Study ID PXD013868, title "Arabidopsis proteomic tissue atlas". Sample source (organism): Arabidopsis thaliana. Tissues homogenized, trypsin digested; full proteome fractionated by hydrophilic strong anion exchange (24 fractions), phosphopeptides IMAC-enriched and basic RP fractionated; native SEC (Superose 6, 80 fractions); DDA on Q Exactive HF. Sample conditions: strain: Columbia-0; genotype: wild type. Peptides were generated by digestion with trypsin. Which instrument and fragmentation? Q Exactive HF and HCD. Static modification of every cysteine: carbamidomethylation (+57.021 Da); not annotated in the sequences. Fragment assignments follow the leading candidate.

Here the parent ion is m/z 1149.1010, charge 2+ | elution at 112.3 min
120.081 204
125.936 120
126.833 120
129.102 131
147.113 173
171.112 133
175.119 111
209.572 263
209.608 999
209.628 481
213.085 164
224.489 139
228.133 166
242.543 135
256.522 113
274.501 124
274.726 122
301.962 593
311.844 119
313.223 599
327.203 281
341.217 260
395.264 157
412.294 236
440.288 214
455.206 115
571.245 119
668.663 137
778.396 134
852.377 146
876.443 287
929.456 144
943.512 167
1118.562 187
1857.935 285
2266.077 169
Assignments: {"129.102": "y(1)-18", "147.113": "y(1)", "171.112": "b(2)", "228.133": "b(3)", "313.223": "a(4)", "341.217": "b(4)", "440.288": "b(5)", "876.443": "y(8)", "929.456": "y(17)(2+)", "1118.562": "y(10)", "1857.935": "y(17)"}
Putative IDs:
1. GIGIVPDELDGLELPVTADVM(ox)K	90%
Modified residues: oxidation on M21; Precursor error: +0.1 ppm; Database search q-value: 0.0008